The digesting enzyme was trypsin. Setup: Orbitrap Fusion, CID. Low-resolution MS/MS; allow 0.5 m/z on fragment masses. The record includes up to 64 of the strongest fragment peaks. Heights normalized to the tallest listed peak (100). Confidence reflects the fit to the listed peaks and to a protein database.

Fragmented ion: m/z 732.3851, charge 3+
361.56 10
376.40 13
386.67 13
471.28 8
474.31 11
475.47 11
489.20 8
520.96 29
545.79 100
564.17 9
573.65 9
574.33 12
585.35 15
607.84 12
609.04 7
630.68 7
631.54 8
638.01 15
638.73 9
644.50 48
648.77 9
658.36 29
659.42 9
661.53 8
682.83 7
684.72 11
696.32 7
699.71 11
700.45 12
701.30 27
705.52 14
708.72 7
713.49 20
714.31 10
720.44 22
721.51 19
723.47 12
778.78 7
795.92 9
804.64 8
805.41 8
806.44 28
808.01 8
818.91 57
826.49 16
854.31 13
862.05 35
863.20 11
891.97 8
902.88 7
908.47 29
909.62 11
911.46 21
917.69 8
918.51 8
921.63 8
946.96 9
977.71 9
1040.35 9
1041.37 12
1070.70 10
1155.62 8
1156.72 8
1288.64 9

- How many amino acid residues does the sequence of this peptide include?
  Its length is 20 residues.

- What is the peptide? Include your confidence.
  - ELDINPLLC[Carbamidomethyl]SPDGILALDAR (99%)

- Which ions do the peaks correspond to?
  474.31 = y4, 658.36 = y6, 520.96 = y10++, 564.17 = y11++, 644.50 = y12++, 701.30 = y13++, 471.28 = b4, 585.35 = b5, 908.47 = b8, 1155.62 = b10, 684.72 = b12++, 659.42 = y6 isotope, 909.62 = b8 isotope

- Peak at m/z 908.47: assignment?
  m/z 908.47 is identified as b8, representing the first 8 residues (ELDINPLL), charge 1+.